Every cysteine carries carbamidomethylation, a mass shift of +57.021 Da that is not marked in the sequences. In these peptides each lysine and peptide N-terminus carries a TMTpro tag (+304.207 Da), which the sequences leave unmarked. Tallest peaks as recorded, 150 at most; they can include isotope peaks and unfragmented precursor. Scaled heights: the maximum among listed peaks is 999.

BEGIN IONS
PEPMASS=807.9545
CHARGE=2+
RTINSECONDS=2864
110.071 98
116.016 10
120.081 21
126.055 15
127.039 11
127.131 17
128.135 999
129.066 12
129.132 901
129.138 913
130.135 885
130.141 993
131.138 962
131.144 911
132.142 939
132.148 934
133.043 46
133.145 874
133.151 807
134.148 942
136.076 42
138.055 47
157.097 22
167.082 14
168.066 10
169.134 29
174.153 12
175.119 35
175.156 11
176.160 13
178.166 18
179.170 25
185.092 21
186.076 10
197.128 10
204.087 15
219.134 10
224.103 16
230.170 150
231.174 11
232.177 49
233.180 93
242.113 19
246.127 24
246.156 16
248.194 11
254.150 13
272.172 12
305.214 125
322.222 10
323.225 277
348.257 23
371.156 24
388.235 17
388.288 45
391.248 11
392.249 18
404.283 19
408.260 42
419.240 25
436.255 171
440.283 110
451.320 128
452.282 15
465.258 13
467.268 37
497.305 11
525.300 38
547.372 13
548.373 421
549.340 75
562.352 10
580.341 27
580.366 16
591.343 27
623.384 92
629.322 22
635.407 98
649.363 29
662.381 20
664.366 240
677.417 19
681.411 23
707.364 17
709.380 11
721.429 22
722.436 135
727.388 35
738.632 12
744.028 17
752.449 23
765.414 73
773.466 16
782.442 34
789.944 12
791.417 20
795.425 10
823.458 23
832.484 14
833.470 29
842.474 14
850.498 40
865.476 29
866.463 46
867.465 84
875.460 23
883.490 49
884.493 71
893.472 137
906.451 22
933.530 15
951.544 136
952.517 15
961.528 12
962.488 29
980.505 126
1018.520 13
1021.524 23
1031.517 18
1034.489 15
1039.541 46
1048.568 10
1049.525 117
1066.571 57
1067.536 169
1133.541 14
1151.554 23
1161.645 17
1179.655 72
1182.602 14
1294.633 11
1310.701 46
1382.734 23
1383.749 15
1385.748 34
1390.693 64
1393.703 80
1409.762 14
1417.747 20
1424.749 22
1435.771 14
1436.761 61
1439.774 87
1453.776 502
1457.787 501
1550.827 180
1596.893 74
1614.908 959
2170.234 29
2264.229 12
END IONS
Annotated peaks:
| m/z | ion |
|---|---|
| 451.320 | y1 +K |
| 548.373 | y2 +P |
| 635.407 | y3 +S |
| 722.436 | y4 +S |
| 850.498 | y5 +Q |
| 951.544 | y6 +T |
| 1066.571 | y7 +D |
| 1179.655 | y8 +L |
| 436.255 | b1 +M |
| 549.340 | b2 +L |
| 664.366 | b3 +D |
| 765.414 | b4 +T |
| 893.472 | b5 +Q |
| 980.505 | b6 +S |
| 1067.536 | b7 +S |
| 832.484 | y5-H2O |
| 833.470 | y5-NH3 |
| 933.530 | y6-H2O |
| 467.268 | y6-H2O++ |
| 1048.568 | y7-H2O |
| 1161.645 | y8-H2O |
| 875.460 | b5-H2O |
| 962.488 | b6-H2O |
| 1049.525 | b7-H2O |
| 408.260 | a1 |
| 865.476 | a5 |
| 1039.541 | a7 |
| 1614.908 | p |
| 305.214 | cleaved tag |
| 127.131 | reporter ion |
| 128.135 | reporter ion |
| 129.132 | reporter ion |
| 129.138 | reporter ion |
| 130.135 | reporter ion |
| 130.141 | reporter ion |
| 131.138 | reporter ion |
| 131.144 | reporter ion |
| 132.142 | reporter ion |
| 132.148 | reporter ion |
| 133.145 | reporter ion |
| 133.151 | reporter ion |
| 134.148 | reporter ion |
Putative IDs:
1) MLDTQSSPK 99%
Chemical formula: C57[13C]14H121N13[15N]4O22S; Calculated monoisotopic mass: 1613.8944 Da; Precursor mass error: +0.0 ppm; Matched intensity: 77%; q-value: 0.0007; Measured neutral mass: 1613.894 Da

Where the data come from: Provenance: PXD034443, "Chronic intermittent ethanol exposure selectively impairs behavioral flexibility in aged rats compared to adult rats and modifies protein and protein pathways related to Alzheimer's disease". Sample source (organism): Rattus norvegicus. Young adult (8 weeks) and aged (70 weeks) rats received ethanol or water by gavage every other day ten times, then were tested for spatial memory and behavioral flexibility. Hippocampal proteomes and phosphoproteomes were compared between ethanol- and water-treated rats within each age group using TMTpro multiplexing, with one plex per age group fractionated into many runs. Sample conditions: material: hippocampus; time: aged (70 weeks old at start); tmt mix: ethanol gavage and water gavage rats; fraction: 6. Peptides were produced with trypsin as the protease. The instrument used was Q Exactive HF.